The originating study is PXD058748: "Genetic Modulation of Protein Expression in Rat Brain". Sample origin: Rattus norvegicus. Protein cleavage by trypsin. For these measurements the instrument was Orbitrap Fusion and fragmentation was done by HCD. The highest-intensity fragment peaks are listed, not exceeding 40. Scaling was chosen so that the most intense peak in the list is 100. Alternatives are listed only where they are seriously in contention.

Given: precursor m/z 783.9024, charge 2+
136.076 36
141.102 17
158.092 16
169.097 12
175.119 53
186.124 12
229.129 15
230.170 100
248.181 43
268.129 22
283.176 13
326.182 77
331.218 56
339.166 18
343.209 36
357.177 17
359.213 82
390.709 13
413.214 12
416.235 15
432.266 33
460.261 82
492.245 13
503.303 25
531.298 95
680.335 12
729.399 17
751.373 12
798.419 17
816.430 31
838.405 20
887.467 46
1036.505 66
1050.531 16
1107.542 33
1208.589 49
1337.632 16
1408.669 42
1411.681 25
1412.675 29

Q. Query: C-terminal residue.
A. R = arginine.

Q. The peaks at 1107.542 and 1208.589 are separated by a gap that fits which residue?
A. The residue mass of threonine (T) is 101.048, which matches the gap of 101.047.

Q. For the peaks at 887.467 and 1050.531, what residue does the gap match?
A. Spacing 163.064 -> tyrosine (Y), residue mass 163.063.

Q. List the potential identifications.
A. [TMT6plex]-ETAPTSAYSSPAR, secure

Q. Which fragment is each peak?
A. imm Y (136.076), int. AP-CO (141.102), y1-NH3 (158.092), int. AP (169.097), y1 (175.119), y2-NH3 (229.129), cleaved tag (230.170), y3-NH3 (326.182), a1 (331.218), y3 (343.209), int. APTS (357.177), b1 (359.213), y4-NH3 (413.214), a2 (432.266), b2 (460.261), a3 (503.303), b3 (531.298), y6 (680.335), b5 (729.399), y7 (751.373), b6-H2O (798.419), b6 (816.430), y8 (838.405), b7 (887.467), y10 (1036.505), b8 (1050.531), y11 (1107.542), y12 (1208.589)

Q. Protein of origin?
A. Heat shock 70 kDa protein 12A (Hspa12a, A0A8I6A691), residues 31 to 43; number of other genes with the same peptide: 1.